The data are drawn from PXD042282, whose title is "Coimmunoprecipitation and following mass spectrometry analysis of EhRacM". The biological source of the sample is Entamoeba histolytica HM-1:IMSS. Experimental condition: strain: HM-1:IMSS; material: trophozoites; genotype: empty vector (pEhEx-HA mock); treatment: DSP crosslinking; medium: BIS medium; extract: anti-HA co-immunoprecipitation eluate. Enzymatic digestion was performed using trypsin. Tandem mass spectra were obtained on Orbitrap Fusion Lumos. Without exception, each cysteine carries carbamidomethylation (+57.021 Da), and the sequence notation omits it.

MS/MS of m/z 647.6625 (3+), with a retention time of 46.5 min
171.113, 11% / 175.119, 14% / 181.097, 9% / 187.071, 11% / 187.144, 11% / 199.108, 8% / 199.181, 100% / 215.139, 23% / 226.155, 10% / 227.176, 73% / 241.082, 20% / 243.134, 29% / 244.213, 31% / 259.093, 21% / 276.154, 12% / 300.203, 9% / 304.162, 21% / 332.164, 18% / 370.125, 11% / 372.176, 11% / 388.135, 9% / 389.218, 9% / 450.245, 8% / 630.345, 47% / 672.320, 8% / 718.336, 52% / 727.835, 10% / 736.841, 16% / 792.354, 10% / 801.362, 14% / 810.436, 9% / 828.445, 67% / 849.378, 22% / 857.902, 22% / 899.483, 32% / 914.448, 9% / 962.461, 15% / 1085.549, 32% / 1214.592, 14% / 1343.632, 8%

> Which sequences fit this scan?
1) ILLEEEEGEAPTPKEEK [confident]

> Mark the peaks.
171.113 internal PT-CO, 181.097 internal PT-H2O, 187.071 internal EG, 199.108 internal PT, 199.181 a2, 215.139 internal LE-CO, 226.155 internal PK, 227.176 b2, 241.082 internal EE-H2O, 243.134 internal LE, 259.093 internal EE, 276.154 y2, 370.125 internal EEE-H2O, 372.176 internal LEE, 388.135 internal EEE, 450.245 y8^2+, 630.345 y5, 672.320 y12^2+, 727.835 y13-H2O^2+, 736.841 y13^2+, 792.354 y14-H2O^2+, 801.362 y14^2+, 810.436 y7-H2O, 828.445 y7, 857.902 y15^2+, 899.483 y8, 914.448 y16^2+, 1085.549 y10, 1214.592 y11, 1343.632 y12

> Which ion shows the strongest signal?
The peak at m/z 199.181 is assigned to a2, which represents the first 2 residues (IL), charge 1+, minus CO.

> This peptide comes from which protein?
Lysine and glutamic acid-rich protein 1 (KERP1) (EHI_098210, C4LXA4), residues 140 to 156.

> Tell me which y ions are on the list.
y2, y5, y7, y8, y10, y11, y12, y13, y14, y15 and y16.